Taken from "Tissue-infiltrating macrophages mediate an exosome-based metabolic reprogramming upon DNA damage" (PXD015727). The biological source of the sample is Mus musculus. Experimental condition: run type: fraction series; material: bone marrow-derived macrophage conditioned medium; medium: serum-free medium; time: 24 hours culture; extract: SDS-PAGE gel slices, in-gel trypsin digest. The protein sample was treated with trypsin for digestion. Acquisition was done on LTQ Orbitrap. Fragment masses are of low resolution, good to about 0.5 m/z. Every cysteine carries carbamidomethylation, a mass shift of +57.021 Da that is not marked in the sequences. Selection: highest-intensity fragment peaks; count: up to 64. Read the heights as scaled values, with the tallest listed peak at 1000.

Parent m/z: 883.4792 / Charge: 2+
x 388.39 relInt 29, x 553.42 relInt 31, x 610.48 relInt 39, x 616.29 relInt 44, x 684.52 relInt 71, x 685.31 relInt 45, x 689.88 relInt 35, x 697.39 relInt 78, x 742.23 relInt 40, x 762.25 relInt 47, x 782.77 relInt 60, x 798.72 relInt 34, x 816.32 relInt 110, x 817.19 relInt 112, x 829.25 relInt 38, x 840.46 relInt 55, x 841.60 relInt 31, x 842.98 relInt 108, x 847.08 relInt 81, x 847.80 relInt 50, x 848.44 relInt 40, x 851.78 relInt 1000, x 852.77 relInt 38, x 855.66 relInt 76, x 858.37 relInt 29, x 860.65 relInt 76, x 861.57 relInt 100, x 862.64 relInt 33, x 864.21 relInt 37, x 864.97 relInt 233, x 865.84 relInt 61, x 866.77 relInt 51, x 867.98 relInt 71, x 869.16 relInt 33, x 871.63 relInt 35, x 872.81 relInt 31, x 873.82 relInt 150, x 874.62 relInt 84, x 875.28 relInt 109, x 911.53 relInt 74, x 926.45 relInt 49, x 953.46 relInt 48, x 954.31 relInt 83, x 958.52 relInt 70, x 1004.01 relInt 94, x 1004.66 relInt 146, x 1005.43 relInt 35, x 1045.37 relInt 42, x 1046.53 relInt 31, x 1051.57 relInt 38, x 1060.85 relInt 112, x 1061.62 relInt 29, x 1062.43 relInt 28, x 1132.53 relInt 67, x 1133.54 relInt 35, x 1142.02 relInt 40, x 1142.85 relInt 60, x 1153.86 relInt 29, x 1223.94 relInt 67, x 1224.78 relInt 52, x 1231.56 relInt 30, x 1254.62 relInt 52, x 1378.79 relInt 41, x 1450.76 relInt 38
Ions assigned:
875.28: p-NH3^2
855.66: b8
911.53: y8
684.52: y12^2
840.46: y7
1254.62: y11
926.45: b9
1378.79: b13
841.60: y7+i
1231.56: b12
388.39: y3
Candidate sequences:
1) VAIDLTNKASM(ox)AFLQK (90%)
Mods: oxidation on M11
Formula: C78H132N20O24S
Matched intensity: 13%
Bonds covered: 6 of 15
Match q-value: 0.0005
Protein: Platelet-activating factor acetylhydrolase (Pla2g7, Q60963)
Position in protein: 378-393
Organism: Mus musculus
Observed mass: 1764.944 Da